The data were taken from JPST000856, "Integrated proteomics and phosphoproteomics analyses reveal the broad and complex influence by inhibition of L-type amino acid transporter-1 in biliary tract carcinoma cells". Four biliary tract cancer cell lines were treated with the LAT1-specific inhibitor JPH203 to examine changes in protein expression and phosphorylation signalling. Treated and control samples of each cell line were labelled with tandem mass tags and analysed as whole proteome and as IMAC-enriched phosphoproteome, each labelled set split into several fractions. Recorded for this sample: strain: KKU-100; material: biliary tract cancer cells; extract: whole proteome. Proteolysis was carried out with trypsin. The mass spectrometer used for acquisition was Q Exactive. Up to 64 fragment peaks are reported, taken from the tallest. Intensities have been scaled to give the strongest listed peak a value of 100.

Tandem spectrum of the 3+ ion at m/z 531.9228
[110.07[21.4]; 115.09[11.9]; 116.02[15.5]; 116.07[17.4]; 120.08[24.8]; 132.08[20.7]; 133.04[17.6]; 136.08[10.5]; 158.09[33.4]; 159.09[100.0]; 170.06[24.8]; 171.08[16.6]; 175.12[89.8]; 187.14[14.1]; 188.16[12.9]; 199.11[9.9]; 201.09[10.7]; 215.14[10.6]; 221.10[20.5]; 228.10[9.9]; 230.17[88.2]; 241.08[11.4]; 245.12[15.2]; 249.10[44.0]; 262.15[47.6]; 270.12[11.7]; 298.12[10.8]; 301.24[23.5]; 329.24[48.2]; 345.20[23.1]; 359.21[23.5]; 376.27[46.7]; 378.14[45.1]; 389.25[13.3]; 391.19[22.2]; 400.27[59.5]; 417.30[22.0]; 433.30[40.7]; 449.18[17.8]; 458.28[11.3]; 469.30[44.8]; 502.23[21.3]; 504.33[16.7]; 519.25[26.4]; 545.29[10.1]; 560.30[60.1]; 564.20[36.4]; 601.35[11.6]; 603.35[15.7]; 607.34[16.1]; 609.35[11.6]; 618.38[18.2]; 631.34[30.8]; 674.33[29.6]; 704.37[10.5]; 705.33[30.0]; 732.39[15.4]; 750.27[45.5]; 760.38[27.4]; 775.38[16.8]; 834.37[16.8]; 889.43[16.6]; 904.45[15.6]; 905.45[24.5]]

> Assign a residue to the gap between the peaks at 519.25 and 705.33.
The residue matching the gap of 186.08 is tryptophan (W), residue mass 186.08.

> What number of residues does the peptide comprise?
The peptide is 11 residues long.

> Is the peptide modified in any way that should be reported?
Yes; a TMT 6/10/11-plex tag on the N-terminus and carbamidomethylation on C3.

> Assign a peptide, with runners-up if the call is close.
(+229.16)-VAC(+57.02)AEEWQESR (99%)

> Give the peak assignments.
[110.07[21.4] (?); 115.09[11.9] (?); 116.02[15.5] (?); 116.07[17.4] (?); 120.08[24.8] (?); 132.08[20.7] (?); 133.04[17.6] (Imm-C(cam)); 136.08[10.5] (?); 158.09[33.4] (y1-NH3); 159.09[100.0] (Imm-W); 170.06[24.8] (?); 171.08[16.6] (?); 175.12[89.8] (y1); 187.14[14.1] (?); 188.16[12.9] (?); 199.11[9.9] (?); 201.09[10.7] (?); 215.14[10.6] (?); 221.10[20.5] (?); 228.10[9.9] (?); 230.17[88.2] (cleaved tag); 241.08[11.4] (?); 245.12[15.2] (y2-NH3); 249.10[44.0] (?); 262.15[47.6] (y2); 270.12[11.7] (?); 298.12[10.8] (?); 301.24[23.5] (a1); 329.24[48.2] (b1); 345.20[23.1] (?); 359.21[23.5] (?); 376.27[46.7] (?); 378.14[45.1] (?); 389.25[13.3] (?); 391.19[22.2] (y3); 400.27[59.5] (b2); 417.30[22.0] (?); 433.30[40.7] (?); 449.18[17.8] (?); 458.28[11.3] (?); 469.30[44.8] (?); 502.23[21.3] (y4-NH3); 504.33[16.7] (?); 519.25[26.4] (y4); 545.29[10.1] (?); 560.30[60.1] (b3); 564.20[36.4] (?); 601.35[11.6] (?); 603.35[15.7] (a4); 607.34[16.1] (?); 609.35[11.6] (?); 618.38[18.2] (?); 631.34[30.8] (b4); 674.33[29.6] (?); 704.37[10.5] (?); 705.33[30.0] (y5); 732.39[15.4] (a5); 750.27[45.5] (?); 760.38[27.4] (b5); 775.38[16.8] (?); 834.37[16.8] (y6); 889.43[16.6] (b6); 904.45[15.6] (?); 905.45[24.5] (?)]

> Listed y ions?
y1, y2, y3, y4, y5 and y6.